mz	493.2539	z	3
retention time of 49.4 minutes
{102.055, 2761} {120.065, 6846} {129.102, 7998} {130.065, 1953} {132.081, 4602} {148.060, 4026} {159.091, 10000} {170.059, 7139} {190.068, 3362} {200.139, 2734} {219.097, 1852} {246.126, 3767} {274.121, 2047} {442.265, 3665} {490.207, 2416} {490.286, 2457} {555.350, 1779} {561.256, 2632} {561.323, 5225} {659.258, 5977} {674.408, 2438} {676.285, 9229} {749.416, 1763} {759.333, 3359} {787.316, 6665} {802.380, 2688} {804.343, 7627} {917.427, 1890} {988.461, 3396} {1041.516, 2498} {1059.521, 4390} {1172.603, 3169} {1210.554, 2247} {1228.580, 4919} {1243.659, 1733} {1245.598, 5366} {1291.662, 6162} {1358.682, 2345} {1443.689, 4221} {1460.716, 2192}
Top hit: WSRMDQLAKELT
Confidence: very strong, 99%
Modified residues: none
Chemical formula: C64H104N18O20S
Monoisotopic mass: 1476.7395 Da
Intensity explained: 62%
Bonds covered: 9 of 11
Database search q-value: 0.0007
From protein: Chromogranin-A (Chga, P26339)
Position in protein: 358-369
Organism: Mus musculus
Order taken from the database: R3-M4, K9-E10
Annotated peaks: [(102.055, "y1-H2O"), (120.065, "y1"), (159.091, "imm W"), (200.139, "internal-AK"), (246.126, "a2"), (274.121, "b2"), (442.265, "internal-LAKE"), (490.207, "internal-SRMD"), (490.286, "y4"), (561.256, "b4"), (561.323, "y5"), (659.258, "b5-NH3"), (674.408, "y6"), (676.285, "b5"), (787.316, "b6-NH3"), (804.343, "b6"), (917.427, "b7"), (988.461, "b8"), (1228.580, "b10-NH3"), (1245.598, "b10"), (1291.662, "y11"), (1358.682, "b11")]

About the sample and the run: Derived from Mus musculus. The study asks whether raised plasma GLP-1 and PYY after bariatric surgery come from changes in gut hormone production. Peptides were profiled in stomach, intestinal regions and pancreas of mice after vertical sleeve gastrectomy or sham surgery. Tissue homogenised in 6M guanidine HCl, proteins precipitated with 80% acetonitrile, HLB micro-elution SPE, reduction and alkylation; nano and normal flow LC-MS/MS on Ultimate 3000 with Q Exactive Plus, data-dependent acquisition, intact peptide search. Sample conditions: extract: 80% acetonitrile supernatant, HLB solid phase extraction, reduced and alkylated peptides. The samples were not digested with a protease.